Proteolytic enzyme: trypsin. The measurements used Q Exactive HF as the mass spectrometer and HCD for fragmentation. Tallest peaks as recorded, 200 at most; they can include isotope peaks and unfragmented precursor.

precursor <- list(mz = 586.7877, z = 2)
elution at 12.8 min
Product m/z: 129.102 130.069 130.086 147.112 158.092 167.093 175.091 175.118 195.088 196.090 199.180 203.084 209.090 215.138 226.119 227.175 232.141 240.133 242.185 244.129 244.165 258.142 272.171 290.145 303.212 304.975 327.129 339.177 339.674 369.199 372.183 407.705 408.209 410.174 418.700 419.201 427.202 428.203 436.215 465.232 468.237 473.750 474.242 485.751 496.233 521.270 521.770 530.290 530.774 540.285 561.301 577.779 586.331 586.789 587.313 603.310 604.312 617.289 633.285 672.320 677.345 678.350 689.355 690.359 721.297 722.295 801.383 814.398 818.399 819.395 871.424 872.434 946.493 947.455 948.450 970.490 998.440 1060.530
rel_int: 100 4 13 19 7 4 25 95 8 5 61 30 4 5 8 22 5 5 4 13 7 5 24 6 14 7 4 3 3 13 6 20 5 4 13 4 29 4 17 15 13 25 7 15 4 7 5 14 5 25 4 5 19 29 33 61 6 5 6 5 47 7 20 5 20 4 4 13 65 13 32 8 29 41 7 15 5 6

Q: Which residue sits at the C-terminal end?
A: Residue: arginine (R).

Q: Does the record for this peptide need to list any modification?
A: No, there is none to report.

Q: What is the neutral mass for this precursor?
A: That works out to 1171.561 Da: (m/z − 1.00728) × 2.

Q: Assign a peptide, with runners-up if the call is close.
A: MAVGHHIHDR, 99%

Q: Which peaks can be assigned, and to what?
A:
158.09  y1-NH3
175.09  a2
175.12  y1
203.08  b2
290.15  y2
339.18  y5²⁺
407.71  y6²⁺
408.21  y6²⁺ iso1
410.17  y3-NH3
427.20  y3
428.20  y3 iso1
436.22  y7²⁺
468.24  a5
485.75  y8²⁺
496.23  b5
521.27  y9²⁺
521.77  y9²⁺ iso1
540.29  y4
577.78  prec-H2O²⁺
586.79  prec²⁺
633.29  b6
677.35  y5
678.35  y5 iso1
814.40  y6
871.42  y7
872.43  y7 iso1
970.49  y8
Another precursor seems to contribute: ILESQPHHGR [z=2] - b2 227.18, y2 232.14, y3 369.20, y5 603.31, y7 818.40, y9 1060.53